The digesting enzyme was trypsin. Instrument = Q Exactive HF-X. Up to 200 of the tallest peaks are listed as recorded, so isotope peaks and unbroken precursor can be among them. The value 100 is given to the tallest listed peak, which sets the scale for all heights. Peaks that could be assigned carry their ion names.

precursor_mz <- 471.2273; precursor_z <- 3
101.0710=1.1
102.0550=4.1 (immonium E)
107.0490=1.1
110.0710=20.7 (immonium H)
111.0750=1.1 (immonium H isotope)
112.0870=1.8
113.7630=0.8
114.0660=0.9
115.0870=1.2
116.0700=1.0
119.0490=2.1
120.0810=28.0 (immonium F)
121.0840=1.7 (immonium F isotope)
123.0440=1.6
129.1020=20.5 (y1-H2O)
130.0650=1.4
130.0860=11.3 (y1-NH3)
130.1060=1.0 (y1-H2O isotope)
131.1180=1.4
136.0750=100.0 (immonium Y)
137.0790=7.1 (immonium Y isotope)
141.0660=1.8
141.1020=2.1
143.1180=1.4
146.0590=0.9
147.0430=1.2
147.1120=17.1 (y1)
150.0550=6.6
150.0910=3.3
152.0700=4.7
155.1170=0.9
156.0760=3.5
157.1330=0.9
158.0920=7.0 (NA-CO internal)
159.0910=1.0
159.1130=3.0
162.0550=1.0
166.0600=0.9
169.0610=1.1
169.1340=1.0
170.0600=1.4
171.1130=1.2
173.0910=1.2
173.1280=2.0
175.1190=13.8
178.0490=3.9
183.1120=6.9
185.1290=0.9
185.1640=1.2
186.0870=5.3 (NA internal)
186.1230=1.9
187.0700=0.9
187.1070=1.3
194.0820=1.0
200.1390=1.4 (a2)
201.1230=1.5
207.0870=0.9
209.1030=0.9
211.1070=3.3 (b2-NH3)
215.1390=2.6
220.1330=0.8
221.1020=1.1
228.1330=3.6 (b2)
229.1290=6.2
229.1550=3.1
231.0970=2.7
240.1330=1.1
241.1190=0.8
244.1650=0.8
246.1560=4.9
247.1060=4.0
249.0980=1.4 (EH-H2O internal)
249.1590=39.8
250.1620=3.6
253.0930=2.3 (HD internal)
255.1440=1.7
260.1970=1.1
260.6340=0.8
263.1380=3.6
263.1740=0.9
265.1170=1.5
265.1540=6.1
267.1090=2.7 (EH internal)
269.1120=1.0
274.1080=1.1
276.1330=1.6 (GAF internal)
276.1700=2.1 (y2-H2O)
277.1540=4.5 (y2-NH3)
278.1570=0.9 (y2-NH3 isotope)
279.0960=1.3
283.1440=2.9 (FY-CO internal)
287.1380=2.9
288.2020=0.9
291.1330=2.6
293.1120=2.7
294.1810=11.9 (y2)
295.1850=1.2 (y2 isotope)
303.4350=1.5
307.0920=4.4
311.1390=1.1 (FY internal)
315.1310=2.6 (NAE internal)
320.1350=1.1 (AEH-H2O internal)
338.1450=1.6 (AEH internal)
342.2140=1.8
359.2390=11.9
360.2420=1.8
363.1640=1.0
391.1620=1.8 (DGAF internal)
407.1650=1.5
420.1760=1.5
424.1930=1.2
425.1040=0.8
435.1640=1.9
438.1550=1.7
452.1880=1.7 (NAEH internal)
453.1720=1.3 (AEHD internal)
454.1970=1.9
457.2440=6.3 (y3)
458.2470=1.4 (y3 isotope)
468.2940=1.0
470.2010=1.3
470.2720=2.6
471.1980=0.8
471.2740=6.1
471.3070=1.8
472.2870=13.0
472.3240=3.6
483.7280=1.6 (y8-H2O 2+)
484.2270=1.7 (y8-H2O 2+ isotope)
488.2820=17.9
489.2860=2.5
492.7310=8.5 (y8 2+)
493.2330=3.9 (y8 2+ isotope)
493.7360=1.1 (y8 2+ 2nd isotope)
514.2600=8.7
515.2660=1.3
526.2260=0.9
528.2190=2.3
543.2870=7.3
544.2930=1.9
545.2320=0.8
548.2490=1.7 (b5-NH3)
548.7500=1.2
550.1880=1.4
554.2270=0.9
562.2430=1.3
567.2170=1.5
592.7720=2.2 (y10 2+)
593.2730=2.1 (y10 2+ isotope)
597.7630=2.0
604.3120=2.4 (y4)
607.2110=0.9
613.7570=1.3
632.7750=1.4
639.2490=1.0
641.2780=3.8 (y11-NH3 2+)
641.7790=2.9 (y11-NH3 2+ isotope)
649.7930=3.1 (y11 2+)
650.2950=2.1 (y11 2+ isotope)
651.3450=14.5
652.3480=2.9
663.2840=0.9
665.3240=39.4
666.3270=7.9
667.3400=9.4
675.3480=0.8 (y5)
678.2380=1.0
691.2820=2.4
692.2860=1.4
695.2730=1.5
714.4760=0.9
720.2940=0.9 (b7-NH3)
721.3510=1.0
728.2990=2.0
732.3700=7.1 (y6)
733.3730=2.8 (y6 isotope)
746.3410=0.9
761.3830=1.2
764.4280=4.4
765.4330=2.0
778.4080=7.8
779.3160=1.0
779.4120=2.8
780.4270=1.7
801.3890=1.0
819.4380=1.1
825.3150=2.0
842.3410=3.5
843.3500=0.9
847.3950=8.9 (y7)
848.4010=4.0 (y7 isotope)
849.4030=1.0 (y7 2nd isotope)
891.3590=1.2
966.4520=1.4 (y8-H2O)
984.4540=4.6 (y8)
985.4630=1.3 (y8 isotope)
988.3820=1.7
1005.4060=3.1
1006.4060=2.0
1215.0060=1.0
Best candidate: LNAEHDGAFYFK, probability 99%
PTMs: none | Monoisotopic mass: 1410.6568 Da | Error: +2.3 ppm | Matched intensity: 45% | Observed mass: 1410.660 Da | Residues the ladder does not order: A3-E4